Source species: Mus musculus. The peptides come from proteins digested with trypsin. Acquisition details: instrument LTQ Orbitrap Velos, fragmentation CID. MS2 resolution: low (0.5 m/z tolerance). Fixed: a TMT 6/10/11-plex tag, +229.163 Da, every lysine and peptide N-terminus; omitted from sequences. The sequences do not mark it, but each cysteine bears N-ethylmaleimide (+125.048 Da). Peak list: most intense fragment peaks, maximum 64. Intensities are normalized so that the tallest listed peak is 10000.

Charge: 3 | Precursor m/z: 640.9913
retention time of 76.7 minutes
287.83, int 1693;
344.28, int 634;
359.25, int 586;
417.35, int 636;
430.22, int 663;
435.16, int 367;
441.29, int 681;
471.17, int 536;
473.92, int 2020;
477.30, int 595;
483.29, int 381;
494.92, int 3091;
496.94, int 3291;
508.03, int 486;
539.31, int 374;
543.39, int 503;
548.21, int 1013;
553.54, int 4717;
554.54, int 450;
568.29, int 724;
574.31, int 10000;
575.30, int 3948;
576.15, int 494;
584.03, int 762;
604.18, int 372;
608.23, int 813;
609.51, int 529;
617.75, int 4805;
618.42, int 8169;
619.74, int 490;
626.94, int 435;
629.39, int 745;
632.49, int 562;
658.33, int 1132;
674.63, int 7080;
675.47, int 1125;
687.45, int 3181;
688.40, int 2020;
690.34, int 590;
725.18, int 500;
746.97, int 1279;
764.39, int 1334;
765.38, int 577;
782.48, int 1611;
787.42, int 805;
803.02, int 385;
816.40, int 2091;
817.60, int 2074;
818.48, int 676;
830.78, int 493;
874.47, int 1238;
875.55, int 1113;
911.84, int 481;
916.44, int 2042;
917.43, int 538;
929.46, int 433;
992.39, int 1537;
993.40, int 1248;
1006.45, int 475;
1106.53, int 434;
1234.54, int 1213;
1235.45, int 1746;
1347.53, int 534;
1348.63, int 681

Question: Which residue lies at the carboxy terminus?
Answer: Arginine, i.e. R.

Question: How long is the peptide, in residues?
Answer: It has 13 residues.

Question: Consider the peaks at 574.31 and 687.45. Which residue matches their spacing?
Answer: Difference 113.14, in line with leucine or isoleucine (L/I) (residue mass 113.08).

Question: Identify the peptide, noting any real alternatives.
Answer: MFQQCLELPSQSR
Reliability: very strong

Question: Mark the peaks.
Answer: 287.83 y5(2+), 344.28 y6(2+), 477.30 y4, 496.94 b5(2+), 553.54 b6(2+), 574.31 y5, 575.30 y5 M+1, 617.75 b7(2+), 674.63 b8(2+), 687.45 y6, 764.39 b4, 765.38 b4 M+1, 816.40 y7, 929.46 y8, 992.39 b5, 1234.54 b7, 1347.53 b8

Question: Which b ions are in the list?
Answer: b4, b5, b6, b7 and b8.

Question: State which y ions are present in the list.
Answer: y4, y5, y6, y7 and y8.

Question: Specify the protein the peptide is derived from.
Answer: Nck-associated protein 1 (Nckap1, P28660), residues 552 to 564.